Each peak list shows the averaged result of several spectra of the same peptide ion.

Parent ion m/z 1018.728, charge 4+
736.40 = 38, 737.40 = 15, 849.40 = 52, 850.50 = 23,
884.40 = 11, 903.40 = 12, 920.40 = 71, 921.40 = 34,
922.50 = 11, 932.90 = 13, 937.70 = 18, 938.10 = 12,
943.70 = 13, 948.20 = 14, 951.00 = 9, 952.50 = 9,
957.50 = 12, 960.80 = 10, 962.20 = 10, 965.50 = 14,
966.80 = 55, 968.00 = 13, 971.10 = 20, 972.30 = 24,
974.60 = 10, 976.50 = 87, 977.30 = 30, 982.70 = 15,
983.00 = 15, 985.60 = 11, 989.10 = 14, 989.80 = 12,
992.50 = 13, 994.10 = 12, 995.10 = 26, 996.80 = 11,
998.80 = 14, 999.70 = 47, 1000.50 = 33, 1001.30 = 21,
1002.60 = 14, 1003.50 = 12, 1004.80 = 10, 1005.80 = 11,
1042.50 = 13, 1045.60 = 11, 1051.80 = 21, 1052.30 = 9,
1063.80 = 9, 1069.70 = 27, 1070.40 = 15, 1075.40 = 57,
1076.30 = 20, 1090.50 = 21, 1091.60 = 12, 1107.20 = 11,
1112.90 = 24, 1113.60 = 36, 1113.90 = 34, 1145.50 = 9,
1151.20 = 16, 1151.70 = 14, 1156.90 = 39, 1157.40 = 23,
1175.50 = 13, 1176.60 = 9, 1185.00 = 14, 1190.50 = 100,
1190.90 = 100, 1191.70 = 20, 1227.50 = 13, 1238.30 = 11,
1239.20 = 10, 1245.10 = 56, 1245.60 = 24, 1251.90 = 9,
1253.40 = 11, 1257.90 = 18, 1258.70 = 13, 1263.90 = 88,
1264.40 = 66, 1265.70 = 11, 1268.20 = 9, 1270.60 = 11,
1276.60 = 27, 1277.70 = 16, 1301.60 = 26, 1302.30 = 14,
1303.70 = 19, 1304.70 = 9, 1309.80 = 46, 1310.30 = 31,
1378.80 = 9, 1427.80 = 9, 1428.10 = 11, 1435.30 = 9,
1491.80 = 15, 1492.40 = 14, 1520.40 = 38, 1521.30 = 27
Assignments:
* 1190.50 = y33³⁺
* 1263.90 = y35³⁺
* 920.40 = y8
* 1075.40 = y30³⁺
* 849.40 = y7 or b8
* 999.70 = y28³⁺
* 1520.40 = b29²⁺
* 736.40 = y6
* 1113.60 = y31³⁺
* 921.40 = y8 13C
* 1245.60 = b12-NH3
* 1090.50 = y10
* 737.40 = y6 13C
* 1491.80 = b28²⁺
* 1175.50 = b11
* 903.40 = y8-NH3
* 1091.60 = y10 13C
* 1176.60 = b11 13C
* 1427.80 = b26²⁺
Ranking:
1. GILGYTEDQVVSFDFNSSSHSSSFDFGAGIALNDNFVK | 90%
Explained intensity: 30%; Cleavages seen: 11 of 37; Residues whose order the peaks leave open: G1-L3, G4-Y5, T6-E7, Q9-V10, S12-F26, G27-A28, A31-L32, N33-K38

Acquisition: The sample was obtained from Rattus norvegicus. The experiment used CID for fragmentation. Fragment m/z values are accurate only to about 0.5.